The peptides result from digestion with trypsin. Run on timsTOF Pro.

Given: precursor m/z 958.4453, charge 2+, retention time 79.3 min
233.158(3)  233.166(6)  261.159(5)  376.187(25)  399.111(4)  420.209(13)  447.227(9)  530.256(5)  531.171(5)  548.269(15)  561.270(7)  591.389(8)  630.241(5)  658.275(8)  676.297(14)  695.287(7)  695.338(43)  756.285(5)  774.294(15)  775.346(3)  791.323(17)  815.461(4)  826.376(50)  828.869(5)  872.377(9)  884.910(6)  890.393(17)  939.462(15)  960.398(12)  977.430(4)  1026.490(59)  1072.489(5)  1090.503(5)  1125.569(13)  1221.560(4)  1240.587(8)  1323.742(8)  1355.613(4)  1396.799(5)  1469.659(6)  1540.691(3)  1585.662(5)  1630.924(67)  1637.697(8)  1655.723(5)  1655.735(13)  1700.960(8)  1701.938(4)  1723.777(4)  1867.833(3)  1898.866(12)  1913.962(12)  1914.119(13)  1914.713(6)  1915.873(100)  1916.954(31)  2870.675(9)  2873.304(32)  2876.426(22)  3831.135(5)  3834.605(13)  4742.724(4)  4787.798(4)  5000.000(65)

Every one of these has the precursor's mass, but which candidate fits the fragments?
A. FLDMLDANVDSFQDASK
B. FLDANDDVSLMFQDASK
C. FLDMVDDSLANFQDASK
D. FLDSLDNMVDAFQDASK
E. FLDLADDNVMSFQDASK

The peptide is FLDANDDVSLMFQDASK (B). Ion types: b and y; matched: 9 for A, 23 for B, 9 for C, 9 for D and 9 for E.

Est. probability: 0.99
Identified fragments: [(233.17, "a(2)"), (261.16, "b(2)"), (376.19, "b(3)"), (420.21, "y(4)"), (447.23, "b(4)"), (530.26, "y(5)-H2O"), (548.27, "y(5)"), (561.27, "b(5)"), (658.28, "b(6)-H2O"), (676.30, "b(6)"), (695.34, "y(6)"), (774.29, "b(7)-NH3"), (791.32, "b(7)"), (826.38, "y(7)"), (872.38, "b(8)-H2O"), (884.91, "y(16) 2+"), (890.39, "b(8)"), (939.46, "y(8)"), (960.40, "b(9)-NH3"), (977.43, "b(9)"), (1026.49, "y(9)"), (1072.49, "b(10)-H2O"), (1090.50, "b(10)"), (1125.57, "y(10)"), (1221.56, "b(11)"), (1240.59, "y(11)"), (1355.61, "y(12)"), (1469.66, "y(13)"), (1540.69, "y(14)"), (1637.70, "y(15)-H2O"), (1655.72, "y(15)"), (1915.87, "prec")]